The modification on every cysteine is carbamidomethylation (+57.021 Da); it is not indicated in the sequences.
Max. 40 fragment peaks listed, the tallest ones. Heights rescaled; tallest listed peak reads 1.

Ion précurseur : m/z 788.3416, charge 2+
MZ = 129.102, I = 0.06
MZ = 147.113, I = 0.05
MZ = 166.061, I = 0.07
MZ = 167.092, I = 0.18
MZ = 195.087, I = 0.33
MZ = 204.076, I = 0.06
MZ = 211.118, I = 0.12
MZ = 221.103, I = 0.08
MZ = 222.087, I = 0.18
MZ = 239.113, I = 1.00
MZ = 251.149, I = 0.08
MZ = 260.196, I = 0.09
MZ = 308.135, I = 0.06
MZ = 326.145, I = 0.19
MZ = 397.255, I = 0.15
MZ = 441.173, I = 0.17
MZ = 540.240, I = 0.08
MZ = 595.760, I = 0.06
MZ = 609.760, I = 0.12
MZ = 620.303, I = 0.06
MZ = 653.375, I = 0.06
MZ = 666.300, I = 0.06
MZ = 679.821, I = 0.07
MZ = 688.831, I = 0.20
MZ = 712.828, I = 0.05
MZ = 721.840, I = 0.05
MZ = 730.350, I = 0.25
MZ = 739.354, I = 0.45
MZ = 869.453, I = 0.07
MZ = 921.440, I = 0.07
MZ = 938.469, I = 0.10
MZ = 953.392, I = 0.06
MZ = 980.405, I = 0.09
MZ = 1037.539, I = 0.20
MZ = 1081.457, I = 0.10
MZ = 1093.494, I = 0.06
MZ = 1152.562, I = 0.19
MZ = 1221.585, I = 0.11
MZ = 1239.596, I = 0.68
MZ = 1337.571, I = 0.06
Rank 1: THSDVS[+79.9663]SEQQHLK
Conf.: strong, 85%
Other contenders: THSDVSS[+79.9663]EQQHLK (very weak, 10%)
Modified residues: phosphorylation on S6; Elemental formula: C61H99N20O27P; Monoisotopic mass: 1574.6726 Da; Intensity explained: 74%; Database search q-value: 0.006; From protein: Glucocorticoid receptor (NR3C1, P04150); Protein's organism: Homo sapiens; Measured neutral mass: 1574.669 Da
Annotated peaks (top candidate): 147.113 y1 | 260.196 y2 | 397.255 y3 | 653.375 y5 | 869.453 y7 | 1337.571 y11 | 239.113 b2 | 326.145 b3 | 441.173 b4 | 540.240 b5 | 129.102 y1-H2O | 938.469 y8-H3PO4 | 1037.539 y9-H3PO4 | 1152.562 y10-H3PO4 | 1239.596 y11-H3PO4 | 620.303 y11-H3PO4++ | 688.831 y12-H3PO4++ | 221.103 b2-H2O | 308.135 b3-H2O | 953.392 b9-H3PO4 | 1081.457 b10-H3PO4 | 609.760 b11-H3PO4++ | 666.300 b12-H3PO4++ | 211.118 a2 | 739.354 parent-H3PO4++ | 251.149 HL internal

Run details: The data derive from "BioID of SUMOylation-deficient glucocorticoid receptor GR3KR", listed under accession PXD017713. The specimen is from Homo sapiens. Experimental condition: strain: Flp-In 293 T-REx; material: cells; genotype: BirA*-GR3KR SUMOylation-deficient glucocorticoid receptor (K277,293,703R), tetracycline-inducible; treatment: dexamethasone; time: 6 h; extract: Strep-Tactin biotin pull-down. The protein sample was treated with trypsin for digestion. The spectra come from LTQ Orbitrap Elite, and fragmentation was by HCD.